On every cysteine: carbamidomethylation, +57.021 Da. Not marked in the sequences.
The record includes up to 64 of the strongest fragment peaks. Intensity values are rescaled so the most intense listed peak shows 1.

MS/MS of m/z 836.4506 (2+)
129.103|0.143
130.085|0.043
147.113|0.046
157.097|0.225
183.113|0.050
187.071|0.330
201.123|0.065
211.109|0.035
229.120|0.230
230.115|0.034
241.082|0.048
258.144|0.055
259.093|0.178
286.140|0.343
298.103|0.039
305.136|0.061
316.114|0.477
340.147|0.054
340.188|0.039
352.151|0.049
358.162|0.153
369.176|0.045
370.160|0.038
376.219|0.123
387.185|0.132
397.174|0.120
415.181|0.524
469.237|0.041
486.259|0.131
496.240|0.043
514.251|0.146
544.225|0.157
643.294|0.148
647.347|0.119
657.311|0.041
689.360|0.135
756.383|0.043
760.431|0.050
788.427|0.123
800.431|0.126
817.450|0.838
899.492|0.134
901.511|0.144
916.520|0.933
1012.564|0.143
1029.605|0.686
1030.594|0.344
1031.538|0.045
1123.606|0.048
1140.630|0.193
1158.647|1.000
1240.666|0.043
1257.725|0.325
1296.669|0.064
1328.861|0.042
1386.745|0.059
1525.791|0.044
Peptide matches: {"VGEEVEIVGLRDTQK": "about even, 50%", "VGEEVEIVGIRDTQK": "about even, 50%"}
I/L variants: identical fragment masses.
Peak labels, assuming the first:
| m/z | ion |
|---|---|
| 129.10 | a2+ |
| 130.09 | y1-NH3+ |
| 147.11 | y1+ |
| 157.10 | b2+ |
| 187.07 | int. GE |
| 201.12 | int. EV-CO |
| 211.11 | int. EV-H2O |
| 229.12 | int. EV |
| 230.12 | int. TQ |
| 241.08 | int. EE-H2O |
| 258.14 | a3+ |
| 259.09 | int. EE |
| 286.14 | b3+ |
| 298.10 | int. GEE-H2O |
| 316.11 | int. GEE |
| 340.15 | int. EEV-H2O |
| 358.16 | int. EEV |
| 376.22 | y3+ |
| 387.19 | a4+ |
| 397.17 | b4-H2O+ |
| 415.18 | b4+ |
| 486.26 | a5+ |
| 496.24 | b5-H2O+ |
| 514.25 | b5+ |
| 643.29 | b6+ |
| 647.35 | y5+ |
| 756.38 | b7+ |
| 760.43 | y6+ |
| 800.43 | y7-NH3+ |
| 817.45 | y7+ |
| 899.49 | y8-NH3+ |
| 916.52 | y8+ |
| 1029.61 | y9+ |
| 1140.63 | y10-H2O+ |
| 1158.65 | y10+ |
| 1257.73 | y11+ |
| 1296.67 | b12+ |
| 1525.79 | b14+ |

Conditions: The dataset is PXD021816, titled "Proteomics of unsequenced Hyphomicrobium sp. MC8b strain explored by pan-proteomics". The sample was sourced from Hyphomicrobium sp. MC8b. Sample conditions: strain: MC8b; material: cells; medium: mineral minimal medium; time: exponential phase; genome: PRJEB40967. The proteins were cleaved with trypsin. The spectra were recorded on Q Exactive HF.